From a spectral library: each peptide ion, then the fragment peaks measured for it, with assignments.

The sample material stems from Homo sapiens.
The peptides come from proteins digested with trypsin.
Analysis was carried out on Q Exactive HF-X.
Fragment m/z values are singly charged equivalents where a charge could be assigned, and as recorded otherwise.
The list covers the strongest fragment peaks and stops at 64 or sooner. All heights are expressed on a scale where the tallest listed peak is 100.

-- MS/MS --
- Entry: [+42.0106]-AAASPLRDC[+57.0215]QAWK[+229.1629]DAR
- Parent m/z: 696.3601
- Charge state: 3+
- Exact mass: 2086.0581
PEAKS
246.1568=100% y(2)
185.0926=49% b(2)
2088.0735=42%
1842.9252=39%
230.1709=27% cleaved tag
175.1194=27% y(1)
256.1300=25% b(3)
1931.9526=23%
1727.8903=20% y(12)-NH3
1263.6497=13% y(8)
1929.9456=12%
1686.8002=10%
1814.9229=9% y(13)-NH3
824.4280=8% b(8)
158.0928=7% y(1)-NH3
1912.9204=7%
1744.9176=7% y(12)
229.1303=7% y(2)-NH3
1587.8011=7%
1903.9882=5%
350.2195=5%
159.0921=5% imm. W
114.0551=5% b(1)
1684.7927=5%
1885.9635=5% y(14)-NH3
1915.9282=4%
228.1350=4% a(3)
115.0868=4% int(AA-CO)
1379.6816=4%
183.1497=4%
110.0715=4%
112.0871=4% imm. R-NH3
1831.9500=4% y(13)
143.0820=4% int(AA)
157.0976=4% a(2)
1658.8367=4%
1631.8392=4%
343.1605=4% b(4)
1770.9390=4%
376.2765=4%
159.0768=4% int(AS)
752.4432=3%
230.1142=3% int(AAS)
1499.7666=3%
1342.6396=3%
1018.5000=3%
1685.8885=3%
1518.7542=3%
1570.7638=3%
1108.5300=3%
114.0664=3%
325.1504=3% b(4)-H2O
1824.9149=3%
2070.0562=3%
904.5226=3% y(5)
465.2467=2%
659.3756=2% int(WK[+229.1629]D)
248.1815=2%
1711.8658=2%
473.2934=2% int(K[+229.1629]D)
1155.5590=2%
730.4102=2% int(AWK[+229.1629]D)
1569.7834=2%
173.1499=2%
ID confidence: very high

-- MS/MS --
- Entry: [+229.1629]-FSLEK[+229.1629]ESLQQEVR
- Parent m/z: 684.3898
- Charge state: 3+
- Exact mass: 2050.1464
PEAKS
2051.1558=100% precursor
230.1709=69% cleaved tag
1894.0345=59%
274.1881=38% y(2)
175.1194=37% y(1)
1897.0414=27%
1520.8774=17% b(9)
1279.7336=15% b(7)
1877.0164=15%
110.0715=14%
1392.8181=12% b(8)
1777.9801=12% b(11)
1192.7013=11% b(6)
1736.9048=11%
1648.9365=11% b(10)
377.2395=10% b(1)
1674.9265=10% y(12)
1345.7675=9% y(9)
859.4658=9% y(7)
158.0928=8% y(1)-NH3
1821.9969=8%
136.0760=8%
101.0711=7% imm. Q
464.2717=7% b(2)
349.2445=7% a(1)
120.0810=7% imm. F
706.3982=6% b(4)
159.0921=6%
248.1814=6%
376.2765=6%
1364.8240=5% a(8)
188.1601=5%
173.1501=5%
1261.7219=5% b(7)-H2O
1063.6573=5% b(5)
2033.1440=5%
310.2136=5%
257.1615=4% y(2)-NH3
1749.9847=4% a(11)
143.1182=4%
1742.9203=4%
176.1600=4%
1517.7963=4%
186.1534=4%
102.0551=4% imm. E
1492.8842=4% a(9)
1740.9252=4%
1537.9048=4%
1164.7057=4% a(6)
1251.7390=4% a(7)
112.0871=4% imm. R-NH3
577.3562=4% b(3)
988.5089=4% y(8)
386.2604=3%
1620.9426=3% a(10)
1587.8953=3% y(11)
116.0708=3%
158.1365=3%
115.0869=3%
1719.8799=3%
240.0986=3%
175.1567=3%
142.0980=3%
171.1132=3%
ID confidence: very high